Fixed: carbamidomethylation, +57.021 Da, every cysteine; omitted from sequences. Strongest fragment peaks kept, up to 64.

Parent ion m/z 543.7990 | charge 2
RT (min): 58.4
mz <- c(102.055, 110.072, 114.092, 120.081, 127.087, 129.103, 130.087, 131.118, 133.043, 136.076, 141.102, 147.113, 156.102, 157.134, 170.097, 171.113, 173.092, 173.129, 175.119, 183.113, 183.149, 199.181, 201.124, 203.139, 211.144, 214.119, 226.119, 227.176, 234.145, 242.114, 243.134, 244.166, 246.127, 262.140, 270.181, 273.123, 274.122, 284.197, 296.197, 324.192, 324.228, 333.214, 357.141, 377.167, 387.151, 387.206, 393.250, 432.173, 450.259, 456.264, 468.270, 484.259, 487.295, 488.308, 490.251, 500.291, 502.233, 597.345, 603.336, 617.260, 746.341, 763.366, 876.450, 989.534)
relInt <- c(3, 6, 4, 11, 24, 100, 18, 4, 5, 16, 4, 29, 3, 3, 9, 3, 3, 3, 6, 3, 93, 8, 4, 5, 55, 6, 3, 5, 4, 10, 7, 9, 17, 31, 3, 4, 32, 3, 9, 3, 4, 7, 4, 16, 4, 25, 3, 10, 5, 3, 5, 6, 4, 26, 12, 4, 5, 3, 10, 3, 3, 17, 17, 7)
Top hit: PLICLLDDK [99%]
Modified residues: only the fixed ones
Calculated mass: 1085.5791 Da
Precursor error: +4.0 ppm
Matched intensity: 68%
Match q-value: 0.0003
Neutral mass: 1085.583 Da
Order taken from the database: none
Interpreted peaks: y1-H2O at 129.10, a2 at 183.15, b2 at 211.14, internal IC at 274.12, y2 at 262.14, y1 at 147.11, internal LIC at 387.21, y1-NH3 at 130.09, y6 at 763.37, y7 at 876.45, internal IC-CO at 246.13, y3 at 377.17, y4 at 490.25, y5 at 603.34, internal LI-CO at 199.18, y8 at 989.53, b4 at 484.26, internal CLLD at 502.23, imm(C(cam)) at 133.04, internal LI at 227.18, b3 at 324.23, internal LICL at 500.29, b5 at 597.35, y6-NH3 at 746.34, a4 at 456.26

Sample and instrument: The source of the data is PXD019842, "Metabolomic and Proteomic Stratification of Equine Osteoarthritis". The sample derives from Equus caballus. Enzyme: trypsin. Instrument for these spectra: Q Exactive.